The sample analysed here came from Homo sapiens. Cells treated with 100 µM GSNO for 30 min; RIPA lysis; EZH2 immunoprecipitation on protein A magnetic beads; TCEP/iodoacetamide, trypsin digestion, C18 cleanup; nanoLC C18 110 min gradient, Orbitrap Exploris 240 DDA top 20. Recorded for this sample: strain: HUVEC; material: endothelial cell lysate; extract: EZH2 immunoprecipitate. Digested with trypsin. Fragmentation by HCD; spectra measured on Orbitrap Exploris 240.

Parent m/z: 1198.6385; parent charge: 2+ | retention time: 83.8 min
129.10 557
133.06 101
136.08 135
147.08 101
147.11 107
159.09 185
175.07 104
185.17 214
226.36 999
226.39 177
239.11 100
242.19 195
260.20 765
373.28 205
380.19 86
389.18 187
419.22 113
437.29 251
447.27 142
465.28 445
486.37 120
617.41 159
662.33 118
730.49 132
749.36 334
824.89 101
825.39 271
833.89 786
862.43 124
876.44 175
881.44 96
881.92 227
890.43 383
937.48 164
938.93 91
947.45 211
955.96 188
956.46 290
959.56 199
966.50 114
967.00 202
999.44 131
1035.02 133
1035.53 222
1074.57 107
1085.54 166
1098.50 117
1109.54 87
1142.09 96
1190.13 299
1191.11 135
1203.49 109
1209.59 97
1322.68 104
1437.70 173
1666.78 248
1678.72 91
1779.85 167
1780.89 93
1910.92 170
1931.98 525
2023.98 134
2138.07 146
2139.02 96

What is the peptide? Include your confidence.
IITHPNFNGNTLDNDIMLIKL
Probability: 99%

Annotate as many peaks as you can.
239.11 = internal-TH; 242.19 = y2-H2O; 260.20 = y2; 373.28 = y3; 437.29 = a4; 447.27 = b4-H2O; 465.28 = b4; 486.37 = y4; 617.41 = y5; 730.49 = y6; 824.89 = b15-H2O++; 825.39 = b15-NH3++; 833.89 = b15++; 881.44 = b16-H2O++; 881.92 = b16-NH3++; 890.43 = b16++; 937.48 = b8; 947.45 = b17-NH3++; 955.96 = b17++; 956.46 = b17++ 13C; 959.56 = y8; 966.50 = y17++; 967.00 = y17++ 13C; 1035.02 = y18++; 1035.53 = y18++ 13C; 1074.57 = y9; 1085.54 = y19++; 1142.09 = y20++; 1190.13 = precursor-NH3++; 1209.59 = b11; 1322.68 = b12; 1437.70 = b13; 1666.78 = b15; 1779.85 = b16; 1910.92 = b17; 1931.98 = y17; 2023.98 = b18

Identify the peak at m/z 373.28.
You are looking at y3 at m/z 373.28, which corresponds to the last 3 residues (IKL), charge 1+.

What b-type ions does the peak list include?
b4, b8, b11, b12, b13, b15, b16, b17 and b18.